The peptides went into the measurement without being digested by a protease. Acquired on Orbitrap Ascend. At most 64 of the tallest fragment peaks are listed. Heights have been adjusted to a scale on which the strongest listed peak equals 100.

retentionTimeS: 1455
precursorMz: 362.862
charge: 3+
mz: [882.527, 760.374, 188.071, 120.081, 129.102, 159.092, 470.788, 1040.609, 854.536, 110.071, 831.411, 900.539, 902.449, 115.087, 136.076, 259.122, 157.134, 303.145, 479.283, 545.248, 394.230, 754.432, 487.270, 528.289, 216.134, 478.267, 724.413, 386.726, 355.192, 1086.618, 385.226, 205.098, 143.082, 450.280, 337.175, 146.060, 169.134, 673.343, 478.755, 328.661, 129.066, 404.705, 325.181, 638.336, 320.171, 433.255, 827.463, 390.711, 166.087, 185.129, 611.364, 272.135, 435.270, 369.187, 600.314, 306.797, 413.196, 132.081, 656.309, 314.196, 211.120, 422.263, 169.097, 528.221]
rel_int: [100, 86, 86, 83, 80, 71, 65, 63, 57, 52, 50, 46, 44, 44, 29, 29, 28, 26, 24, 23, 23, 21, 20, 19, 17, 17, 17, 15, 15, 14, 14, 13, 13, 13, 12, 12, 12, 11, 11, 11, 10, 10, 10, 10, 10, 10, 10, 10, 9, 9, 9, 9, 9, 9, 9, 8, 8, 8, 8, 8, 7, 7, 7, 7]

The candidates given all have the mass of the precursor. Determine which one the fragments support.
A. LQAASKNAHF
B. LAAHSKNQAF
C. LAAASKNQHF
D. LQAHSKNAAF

C
Matches (b and y ions) = 2 for A, 4 for B, 9 for C and 1 for D.

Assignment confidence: high, 99%
Fragment assignments: 110.071 (imm. H) | 120.081 (imm. F) | 157.134 (a2) | 166.087 (y1) | 185.129 (b2) | 303.145 (y2) | 328.661 (y5-NH3 2+) | 337.175 (y5 2+) | 413.196 (y3-H2O) | 528.221 (y4-NH3) | 545.248 (y4) | 673.343 (y5) | 760.374 (y6) | 831.411 (y7) | 902.449 (y8)